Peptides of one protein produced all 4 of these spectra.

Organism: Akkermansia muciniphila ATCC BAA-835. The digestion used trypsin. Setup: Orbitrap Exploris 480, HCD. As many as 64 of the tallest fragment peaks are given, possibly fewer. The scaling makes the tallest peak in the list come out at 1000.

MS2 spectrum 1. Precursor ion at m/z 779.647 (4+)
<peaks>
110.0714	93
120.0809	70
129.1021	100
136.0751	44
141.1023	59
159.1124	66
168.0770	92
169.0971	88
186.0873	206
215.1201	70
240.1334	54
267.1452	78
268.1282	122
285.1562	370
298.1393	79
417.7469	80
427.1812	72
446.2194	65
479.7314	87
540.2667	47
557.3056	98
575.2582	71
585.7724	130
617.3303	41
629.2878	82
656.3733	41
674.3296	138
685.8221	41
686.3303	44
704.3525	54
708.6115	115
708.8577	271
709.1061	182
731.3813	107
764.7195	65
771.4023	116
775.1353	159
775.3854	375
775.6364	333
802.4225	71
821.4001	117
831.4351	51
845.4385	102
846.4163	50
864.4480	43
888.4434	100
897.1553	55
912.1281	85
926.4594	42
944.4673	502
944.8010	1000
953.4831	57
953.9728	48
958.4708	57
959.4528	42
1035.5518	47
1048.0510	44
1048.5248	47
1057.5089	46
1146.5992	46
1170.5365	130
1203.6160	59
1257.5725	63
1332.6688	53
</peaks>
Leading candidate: QGVPAEELTERPPLVEISPDHFVEACPR, probability 99%
Fragment assignments: y4 (446.2194); y5 (575.2582); y6 (674.3296); y7 (821.4001); y8 (958.4708); y8^2 (479.7314); y10 (1170.5365); y10^2 (585.7724); y11 (1257.5725); y11^2 (629.2878); y12^2 (685.8221); y17^2 (953.4831); y20^3 (764.7195); y21^3 (802.4225); y22^3 (845.4385); y23^3 (888.4434); y24^3 (912.1281); y25^3 (944.4673); y25^4 (708.6115); b2 (186.0873); b3 (285.1562); b2-H2O (168.0770); b3-H2O (267.1452); b3-NH3 (268.1282); b16-H2O^2 (864.4480); p-H2O^4 (775.1353); p-NH3^4 (775.3854); int(PA-CO) (141.1023); int(PA) (169.0971); int(PAE) (298.1393); int(PAEE) (427.1812); int(PAEEL) (540.2667); immonium H (110.0714); immonium F (120.0809); y12^2 isotope (686.3303); y25^4 isotope (708.8577); y25^4 2nd isotope (709.1061); p-NH3^4 isotope (775.6364); y25^3 isotope (944.8010)

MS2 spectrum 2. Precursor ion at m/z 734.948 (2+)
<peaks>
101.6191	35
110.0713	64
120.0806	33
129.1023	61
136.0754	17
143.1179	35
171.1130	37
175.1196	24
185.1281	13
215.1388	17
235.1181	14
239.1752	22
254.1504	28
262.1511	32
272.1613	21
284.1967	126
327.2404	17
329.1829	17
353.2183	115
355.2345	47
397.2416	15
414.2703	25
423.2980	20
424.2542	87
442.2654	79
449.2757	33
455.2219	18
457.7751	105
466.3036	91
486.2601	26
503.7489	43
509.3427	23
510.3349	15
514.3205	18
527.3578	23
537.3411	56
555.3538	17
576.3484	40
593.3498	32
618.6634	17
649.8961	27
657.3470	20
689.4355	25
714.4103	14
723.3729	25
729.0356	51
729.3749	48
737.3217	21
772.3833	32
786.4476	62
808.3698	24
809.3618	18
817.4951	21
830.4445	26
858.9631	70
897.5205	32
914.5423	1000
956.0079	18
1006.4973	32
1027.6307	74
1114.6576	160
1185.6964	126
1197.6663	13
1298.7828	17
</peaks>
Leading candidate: GLLASIPQLSSVRK, probability 99%
Fragment assignments: y5 (576.3484); y6 (689.4355); y7 (817.4951); y8 (914.5423); y8^2 (457.7751); y9 (1027.6307); y9^2 (514.3205); y10 (1114.6576); y11 (1185.6964); y11^2 (593.3498); y12 (1298.7828); y12^2 (649.8961); b2 (171.1130); b3 (284.1967); b4 (355.2345); b5 (442.2654); b6 (555.3538); y1-H2O (129.1023); y8-NH3 (897.5205); b5-H2O (424.2542); b6-H2O (537.3411); a2 (143.1179); a4 (327.2404); a5 (414.2703); a6 (527.3578); int(LA) (185.1281); int(LAS-H2O) (254.1504); int(LAS) (272.1613); int(QLS) (329.1829)

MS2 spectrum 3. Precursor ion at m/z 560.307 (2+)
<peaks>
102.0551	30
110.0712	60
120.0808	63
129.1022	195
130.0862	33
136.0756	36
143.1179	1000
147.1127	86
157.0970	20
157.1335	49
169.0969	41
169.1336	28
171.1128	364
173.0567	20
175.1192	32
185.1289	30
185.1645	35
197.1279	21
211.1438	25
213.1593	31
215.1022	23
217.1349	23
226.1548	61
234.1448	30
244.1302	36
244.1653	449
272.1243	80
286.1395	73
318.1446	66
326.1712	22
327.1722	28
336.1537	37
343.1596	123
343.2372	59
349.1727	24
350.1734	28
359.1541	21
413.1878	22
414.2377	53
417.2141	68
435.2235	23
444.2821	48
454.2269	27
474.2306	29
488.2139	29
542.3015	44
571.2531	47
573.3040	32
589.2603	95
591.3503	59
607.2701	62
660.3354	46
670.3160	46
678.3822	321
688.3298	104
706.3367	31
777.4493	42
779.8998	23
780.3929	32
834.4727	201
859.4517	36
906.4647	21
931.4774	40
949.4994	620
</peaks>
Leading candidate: AVDGVSFTVPK, probability 99%
Fragment assignments: y1 (147.1127); y2 (244.1653); y3 (343.2372); y4 (444.2821); y5 (591.3503); y6 (678.3822); y7 (777.4493); y8 (834.4727); y9 (949.4994); b2 (171.1128); b3 (286.1395); b4 (343.1596); y1-H2O (129.1022); y1-NH3 (130.0862); y2-H2O (226.1548); a2 (143.1179); int(GV) (157.0970); int(VP-CO) (169.1336); int(DG) (173.0567); int(VP) (197.1279); int(VD) (215.1022); int(GVS) (244.1302); int(VDG) (272.1243); int(SFT-H2O) (318.1446); int(SFT) (336.1537); int(DGVS) (359.1541); int(VSFT) (435.2235); immonium F (120.0808)

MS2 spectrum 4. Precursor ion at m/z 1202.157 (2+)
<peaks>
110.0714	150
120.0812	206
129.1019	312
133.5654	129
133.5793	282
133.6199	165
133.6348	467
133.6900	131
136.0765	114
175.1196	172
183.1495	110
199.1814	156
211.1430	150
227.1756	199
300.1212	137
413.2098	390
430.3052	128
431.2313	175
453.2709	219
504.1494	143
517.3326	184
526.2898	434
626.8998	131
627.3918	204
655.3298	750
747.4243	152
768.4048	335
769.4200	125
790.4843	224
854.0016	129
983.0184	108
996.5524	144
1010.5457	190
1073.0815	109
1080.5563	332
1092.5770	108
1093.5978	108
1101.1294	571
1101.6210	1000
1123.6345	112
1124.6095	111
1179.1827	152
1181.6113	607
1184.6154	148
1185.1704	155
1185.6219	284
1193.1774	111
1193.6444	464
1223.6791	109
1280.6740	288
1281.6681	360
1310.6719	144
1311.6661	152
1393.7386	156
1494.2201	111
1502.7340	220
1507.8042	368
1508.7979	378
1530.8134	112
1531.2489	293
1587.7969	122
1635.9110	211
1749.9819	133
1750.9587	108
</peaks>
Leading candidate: SDPLLEIKNLVTGFETESGLLK, probability 99%
Fragment assignments: y4 (430.3052); y5 (517.3326); y7 (747.4243); y10 (1080.5563); y11 (1181.6113); y12 (1280.6740); y13 (1393.7386); y14 (1507.8042); y15 (1635.9110); y20^2 (1101.1294); b3 (300.1212); b4 (413.2098); b5 (526.2898); b6 (655.3298); b7 (768.4048); b9 (1010.5457); b10 (1123.6345); y1-H2O (129.1019); p-NH3^2 (1193.6444); int(PL-CO) (183.1495); int(LL-CO) (199.1814); int(PL) (211.1430); int(LL) (227.1756); int(PLLE) (453.2709); immonium F (120.0812); y12 isotope (1281.6681); y14 isotope (1508.7979)

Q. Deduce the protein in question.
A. Oligopeptide/dipeptide ABC transporter, ATPase subunit (Amuc_1852, B2UN55).

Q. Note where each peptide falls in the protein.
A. SDPLLEIKNLVTGFETESGLLK (2-23), AVDGVSFTVPK (24-34), GLLASIPQLSSVRK (255-268), QGVPAEELTERPPLVEISPDHFVEACPR (294-321).

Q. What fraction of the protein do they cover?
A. 23% coverage, from 75 of 325 residues.